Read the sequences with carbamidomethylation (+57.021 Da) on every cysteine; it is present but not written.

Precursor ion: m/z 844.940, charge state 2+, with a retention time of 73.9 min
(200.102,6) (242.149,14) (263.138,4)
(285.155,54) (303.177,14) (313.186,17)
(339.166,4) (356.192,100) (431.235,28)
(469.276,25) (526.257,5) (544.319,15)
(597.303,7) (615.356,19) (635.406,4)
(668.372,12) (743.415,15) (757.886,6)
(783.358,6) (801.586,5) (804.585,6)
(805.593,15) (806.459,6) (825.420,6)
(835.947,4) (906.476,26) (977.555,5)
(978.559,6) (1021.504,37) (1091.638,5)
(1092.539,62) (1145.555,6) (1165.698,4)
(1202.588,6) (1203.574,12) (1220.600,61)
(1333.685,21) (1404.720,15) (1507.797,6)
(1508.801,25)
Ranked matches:
#1 [Carbamyl]-LQALQADYQALQQR - 0.99
Modifications: carbamylation on the N-terminus
Chemical formula: C72H117N23O24
Calculated mass: 1687.8642 Da
Protein match: FYVE and coiled-coil domain-containing protein 1 (FYCO1, Q9BQS8)
Location: 639-652
Protein's organism: Homo sapiens
Fragment annotation:
(200.102,6)(int(QA)) (242.149,14)(int(LQ)) (263.138,4)(?)
(285.155,54)(b2) (303.177,14)(y2) (313.186,17)(int(QAL))
(339.166,4)(b3-NH3) (356.192,100)(b3) (431.235,28)(y3)
(469.276,25)(b4) (526.257,5)(?) (544.319,15)(y4)
(597.303,7)(?) (615.356,19)(y5) (635.406,4)(?)
(668.372,12)(b6) (743.415,15)(y6) (757.886,6)(y13-H2O++)
(783.358,6)(?) (801.586,5)(?) (804.585,6)(?)
(805.593,15)(?) (806.459,6)(?) (825.420,6)(?)
(835.947,4)(?) (906.476,26)(y7) (977.555,5)(?)
(978.559,6)(?) (1021.504,37)(y8) (1091.638,5)(?)
(1092.539,62)(y9) (1145.555,6)(b10) (1165.698,4)(?)
(1202.588,6)(y10-H2O) (1203.574,12)(y10-NH3) (1220.600,61)(y10)
(1333.685,21)(y11) (1404.720,15)(y12) (1507.797,6)(?)
(1508.801,25)(?)

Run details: Sample from Homo sapiens. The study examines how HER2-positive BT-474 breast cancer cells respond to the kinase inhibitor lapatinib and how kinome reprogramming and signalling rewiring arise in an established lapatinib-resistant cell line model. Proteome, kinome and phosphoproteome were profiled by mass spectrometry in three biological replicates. Conditions of this sample: strain: BT-474; material: cultured breast cancer cells; extract: full proteome, hydrophilic strong anion exchange fractionation; fraction: 6. Digestion: trypsin. How were the ions fragmented? By HCD.